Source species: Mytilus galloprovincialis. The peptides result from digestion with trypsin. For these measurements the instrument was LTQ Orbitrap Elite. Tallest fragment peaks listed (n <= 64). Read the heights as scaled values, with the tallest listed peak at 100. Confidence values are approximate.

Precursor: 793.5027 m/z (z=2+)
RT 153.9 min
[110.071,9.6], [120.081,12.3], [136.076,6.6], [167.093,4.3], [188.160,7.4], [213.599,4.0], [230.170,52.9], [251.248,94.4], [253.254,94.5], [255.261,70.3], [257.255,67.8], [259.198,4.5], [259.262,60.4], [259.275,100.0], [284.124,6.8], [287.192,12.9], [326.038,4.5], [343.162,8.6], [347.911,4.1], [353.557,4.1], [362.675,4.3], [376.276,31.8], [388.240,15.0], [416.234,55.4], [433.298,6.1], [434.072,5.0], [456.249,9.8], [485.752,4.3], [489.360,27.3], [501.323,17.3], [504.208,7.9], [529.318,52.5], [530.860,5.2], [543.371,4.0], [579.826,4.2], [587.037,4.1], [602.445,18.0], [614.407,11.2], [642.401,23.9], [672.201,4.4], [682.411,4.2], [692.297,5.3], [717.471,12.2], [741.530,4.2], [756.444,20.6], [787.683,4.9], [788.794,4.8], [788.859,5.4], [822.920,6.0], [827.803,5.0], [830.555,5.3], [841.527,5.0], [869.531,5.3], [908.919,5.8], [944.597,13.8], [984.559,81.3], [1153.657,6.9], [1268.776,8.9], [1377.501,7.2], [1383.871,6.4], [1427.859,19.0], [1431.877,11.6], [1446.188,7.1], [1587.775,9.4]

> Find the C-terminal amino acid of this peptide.
K, that is, lysine.

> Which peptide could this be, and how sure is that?
(tmt)-GELIGGLDIIK(tmt)
Conf.: 0.99

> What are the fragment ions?
* 376.276 = y1 +K(tmt)
* 489.360 = y2 +I
* 602.445 = y3 +I
* 717.471 = y4 +D
* 830.555 = y5 +L
* 944.597 = y7 +GG
* 287.192 = b1 +(tmt)-G
* 416.234 = b2 +E
* 529.318 = b3 +L
* 642.401 = b4 +I
* 756.444 = b6 +GG
* 869.531 = b7 +L
* 984.559 = b8 +D
* 259.198 = a1
* 388.240 = a2
* 501.323 = a3
* 614.407 = a4
* 343.162 = int(GGLD)
* 230.170 = intact tag